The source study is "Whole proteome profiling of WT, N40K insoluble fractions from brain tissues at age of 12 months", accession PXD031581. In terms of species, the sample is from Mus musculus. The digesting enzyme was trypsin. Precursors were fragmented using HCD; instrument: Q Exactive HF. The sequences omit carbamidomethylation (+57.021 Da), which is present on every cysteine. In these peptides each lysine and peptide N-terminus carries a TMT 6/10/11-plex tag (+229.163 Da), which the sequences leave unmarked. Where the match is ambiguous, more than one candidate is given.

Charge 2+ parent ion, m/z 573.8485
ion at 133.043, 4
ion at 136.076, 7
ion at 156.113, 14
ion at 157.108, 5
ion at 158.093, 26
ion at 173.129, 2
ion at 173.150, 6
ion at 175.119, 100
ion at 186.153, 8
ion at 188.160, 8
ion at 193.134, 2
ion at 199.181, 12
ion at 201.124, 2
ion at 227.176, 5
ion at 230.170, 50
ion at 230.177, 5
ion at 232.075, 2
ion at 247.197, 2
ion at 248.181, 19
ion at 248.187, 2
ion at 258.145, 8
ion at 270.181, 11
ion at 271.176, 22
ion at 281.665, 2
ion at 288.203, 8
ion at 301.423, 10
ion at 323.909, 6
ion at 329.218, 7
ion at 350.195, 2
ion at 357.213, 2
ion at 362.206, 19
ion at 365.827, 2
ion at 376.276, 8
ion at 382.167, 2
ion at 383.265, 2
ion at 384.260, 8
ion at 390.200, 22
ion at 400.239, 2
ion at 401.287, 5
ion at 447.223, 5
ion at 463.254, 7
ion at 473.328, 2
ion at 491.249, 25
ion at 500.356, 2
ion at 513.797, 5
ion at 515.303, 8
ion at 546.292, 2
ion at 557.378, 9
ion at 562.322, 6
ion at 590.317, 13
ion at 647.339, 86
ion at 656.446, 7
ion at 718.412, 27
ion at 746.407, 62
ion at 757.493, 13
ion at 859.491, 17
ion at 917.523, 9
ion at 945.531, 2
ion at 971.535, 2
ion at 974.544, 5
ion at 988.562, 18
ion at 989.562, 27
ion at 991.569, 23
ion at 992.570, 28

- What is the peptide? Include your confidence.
  CTVGVLLR
Reliability: high, 99%

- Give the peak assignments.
  175.12 y1 | 288.20 y2 | 401.29 y3 | 500.36 y4 | 557.38 y5 | 656.45 y6 | 757.49 y7 | 390.20 b1 | 491.25 b2 | 590.32 b3 | 647.34 b4 | 746.41 b5 | 859.49 b6 | 157.11 y1-H2O | 158.09 y1-NH3 | 271.18 y2-NH3 | 384.26 y3-NH3 | 362.21 a1 | 463.25 a2 | 562.32 a3 | 718.41 a5 | 173.13 int. TV-CO | 199.18 int. LL-CO | 201.12 int. TV | 227.18 int. LL | 258.15 int. TVG | 270.18 int. GVL | 357.21 int. TVGV | 383.27 int. GVLL | 133.04 immonium C(cam) | 230.17 whole tag

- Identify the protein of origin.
  ATP-dependent RNA helicase A (Dhx9, O70133), residues 491 to 498.

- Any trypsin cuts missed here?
  No missed cleavages.